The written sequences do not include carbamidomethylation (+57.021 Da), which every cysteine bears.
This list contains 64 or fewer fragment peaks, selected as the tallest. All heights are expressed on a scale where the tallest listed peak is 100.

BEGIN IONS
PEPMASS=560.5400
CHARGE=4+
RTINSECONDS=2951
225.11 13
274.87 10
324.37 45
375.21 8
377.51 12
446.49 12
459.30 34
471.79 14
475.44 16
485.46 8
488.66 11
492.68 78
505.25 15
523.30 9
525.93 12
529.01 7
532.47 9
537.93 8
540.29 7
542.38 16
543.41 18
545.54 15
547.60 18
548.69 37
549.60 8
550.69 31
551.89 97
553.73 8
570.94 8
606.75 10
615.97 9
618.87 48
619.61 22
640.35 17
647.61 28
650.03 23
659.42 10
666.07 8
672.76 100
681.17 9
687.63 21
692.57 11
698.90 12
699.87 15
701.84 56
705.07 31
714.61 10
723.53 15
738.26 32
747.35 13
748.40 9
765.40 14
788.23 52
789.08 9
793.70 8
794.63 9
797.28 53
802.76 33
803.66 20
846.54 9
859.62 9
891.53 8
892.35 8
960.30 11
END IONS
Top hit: HSPNSLETHLLSFEVNMRK
Estimated probability: 0.99
Bond coverage: 9 of 18
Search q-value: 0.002
Precursor neutral mass: 2238.131 Da
Residues whose order the peaks leave open: H1-S2, P3-S5, L11-E14, N16-K19
Assignments: 225.11: b(2); 274.87: y(4)++; 324.37: y(5)++; 375.21: y(9)+++; 492.68: y(12)+++; 505.25: b(5)-H2O; 523.30: b(5); 618.87: y(10)++; 672.76: y(17)+++; 687.63: y(11)++; 723.53: b(13)-H2O++; 738.26: y(12)++; 747.35: b(7)-H2O; 765.40: b(7); 797.28: b(14)++; 802.76: y(13)++; 846.54: b(15)++

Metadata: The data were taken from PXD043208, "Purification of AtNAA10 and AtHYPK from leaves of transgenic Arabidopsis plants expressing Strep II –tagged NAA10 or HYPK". Taxonomy: Arabidopsis thaliana. Sample conditions: material: leaf; time: 6 weeks after germination; medium: soil, short-day; extract: Strep-Tactin XT affinity pull-down eluate. Digestion of the proteins employed trypsin. How were the spectra acquired? On Q Exactive HF, using CID. MS2 resolution: low (0.5 m/z tolerance).